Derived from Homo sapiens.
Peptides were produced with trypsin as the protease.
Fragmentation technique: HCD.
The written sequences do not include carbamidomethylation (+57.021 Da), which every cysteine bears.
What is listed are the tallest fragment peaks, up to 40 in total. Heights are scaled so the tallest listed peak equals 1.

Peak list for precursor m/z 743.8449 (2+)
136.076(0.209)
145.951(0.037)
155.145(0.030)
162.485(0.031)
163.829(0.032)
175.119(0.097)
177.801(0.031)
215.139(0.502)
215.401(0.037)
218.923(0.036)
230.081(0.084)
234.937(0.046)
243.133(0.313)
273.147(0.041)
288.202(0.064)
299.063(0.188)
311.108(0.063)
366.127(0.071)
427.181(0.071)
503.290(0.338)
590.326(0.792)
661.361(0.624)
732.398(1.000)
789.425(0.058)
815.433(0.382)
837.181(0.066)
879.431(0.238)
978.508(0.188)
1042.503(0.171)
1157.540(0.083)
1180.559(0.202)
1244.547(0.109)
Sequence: LESDYM[Oxidation]AASSQLR - 0.99
Formula: C61H99N17O24S; Calculated monoisotopic mass: 1485.6770 Da; Error: -1.2 ppm; Intensity explained: 85%; Backbone bonds with an ion: 10 of 12; Protein match: Structural maintenance of chromosomes protein 5 (SMC5, Q8IY18); Residues: 784-796; Organism: Homo sapiens; Residues whose order the peaks leave open: L1-E2, S10-Q11
Assignments: immonium Y at 136.076, y1 at 175.119, a2 at 215.139, b2 at 243.133, y2 at 288.202, YM[Oxidation] internal at 311.108, SDY internal at 366.127, b4-H2O at 427.181, y4 at 503.290, y5 at 590.326, y6 at 661.361, y7 at 732.398, y8-CH4SO at 815.433, y8 at 879.431, y9 at 1042.503, y10 at 1157.540, y11-CH4SO at 1180.559, y11 at 1244.547